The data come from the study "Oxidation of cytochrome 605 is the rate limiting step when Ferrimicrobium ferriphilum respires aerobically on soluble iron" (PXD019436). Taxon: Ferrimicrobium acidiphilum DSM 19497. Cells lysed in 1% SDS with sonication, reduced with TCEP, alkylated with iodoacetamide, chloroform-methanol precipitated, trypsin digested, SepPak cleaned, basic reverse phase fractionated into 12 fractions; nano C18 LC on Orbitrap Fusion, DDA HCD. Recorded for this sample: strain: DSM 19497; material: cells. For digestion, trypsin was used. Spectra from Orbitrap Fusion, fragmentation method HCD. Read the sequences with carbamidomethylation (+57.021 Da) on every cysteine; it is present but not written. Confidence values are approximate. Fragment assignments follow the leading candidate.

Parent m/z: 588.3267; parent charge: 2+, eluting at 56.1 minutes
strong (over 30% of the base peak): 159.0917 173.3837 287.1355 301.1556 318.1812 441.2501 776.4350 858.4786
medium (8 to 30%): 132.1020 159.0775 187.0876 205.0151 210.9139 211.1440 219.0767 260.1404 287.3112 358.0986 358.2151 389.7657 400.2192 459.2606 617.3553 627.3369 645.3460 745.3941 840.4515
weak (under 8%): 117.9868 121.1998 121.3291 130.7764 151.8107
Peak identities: 132.1020 is y1 | 318.1812 is y2 | 776.4350 is y6 | 159.0775 is b2 | 287.1355 is b3 | 400.2192 is b4 | 858.4786 is b8 | 211.1440 is LP internal | 358.2151 is PLF internal | 459.2606 is PLFT internal | 159.0917 is imm(W)
Leading candidate: SAQLPLFTWL
ID confidence: firm
PTMs: none; Mass error: +0.2 ppm; Intensity explained: 54%; Bond coverage: 5 of 9; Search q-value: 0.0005; Source protein: NADH-quinone oxidoreductase subunit L (nuoL, A0A0D8FYQ5); Location: 229-238; Taxon: Ferrimicrobium acidiphilum; Measured neutral mass: 1174.639 Da; Cleavage: one end was not made by the enzyme; Stretches of unproven order: S1-A2, P5-T8